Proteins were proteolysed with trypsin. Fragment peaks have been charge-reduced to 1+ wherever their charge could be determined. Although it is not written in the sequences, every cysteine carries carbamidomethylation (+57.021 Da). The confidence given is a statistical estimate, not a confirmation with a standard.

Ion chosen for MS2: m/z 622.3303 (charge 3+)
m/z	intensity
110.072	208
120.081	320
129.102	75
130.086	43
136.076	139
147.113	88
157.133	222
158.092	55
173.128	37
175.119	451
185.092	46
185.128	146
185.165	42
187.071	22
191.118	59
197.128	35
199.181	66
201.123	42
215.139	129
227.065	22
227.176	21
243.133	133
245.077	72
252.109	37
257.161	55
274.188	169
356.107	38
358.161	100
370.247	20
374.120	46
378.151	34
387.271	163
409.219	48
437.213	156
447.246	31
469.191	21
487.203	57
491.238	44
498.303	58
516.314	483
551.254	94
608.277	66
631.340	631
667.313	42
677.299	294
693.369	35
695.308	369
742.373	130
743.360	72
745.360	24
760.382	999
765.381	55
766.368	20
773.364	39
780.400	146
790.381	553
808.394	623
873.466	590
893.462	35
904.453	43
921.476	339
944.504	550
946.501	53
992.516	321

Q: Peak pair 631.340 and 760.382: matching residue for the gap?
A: For a gap of 129.042, the match is glutamate (E), with residue mass 129.043.

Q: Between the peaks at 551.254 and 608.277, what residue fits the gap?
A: Peak-to-peak difference 57.023; matches glycine (G), residue mass 57.021.

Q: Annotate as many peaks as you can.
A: 175.119 -> y1; 274.188 -> y2; 387.271 -> y3; 516.314 -> y4; 631.340 -> y5; 760.382 -> y6; 873.466 -> y7; 944.504 -> y8; 187.071 -> b2; 437.213 -> b4; 551.254 -> b5; 608.277 -> b6; 695.308 -> b7; 808.394 -> b8; 921.476 -> b9; 992.516 -> b10; 158.092 -> y1-NH3; 257.161 -> y2-NH3; 370.247 -> y3-NH3; 498.303 -> y4-H2O; 742.373 -> y6-H2O; 743.360 -> y6-NH3; 677.299 -> b7-H2O; 790.381 -> b8-H2O; 904.453 -> b9-NH3; 409.219 -> a4; 667.313 -> a7; 780.400 -> a8; 157.133 -> int AL-CO; 173.128 -> int SL-CO; 185.128 -> int AL; 199.181 -> int LL-CO; 201.123 -> int SL; 215.139 -> int LE-CO; 227.065 -> int ED-H2O; 227.176 -> int LL; 243.133 -> int LE; 245.077 -> int ED; 252.109 -> int HN; 356.107 -> int EDE-H2O; 358.161 -> int LED; 374.120 -> int EDE; 487.203 -> int LEDE; 110.072 -> Imm-H

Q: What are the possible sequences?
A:
1) DALHNGSLLALEDELVR (confidence 99%)

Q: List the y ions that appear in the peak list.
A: y1, y2, y3, y4, y5, y6, y7 and y8.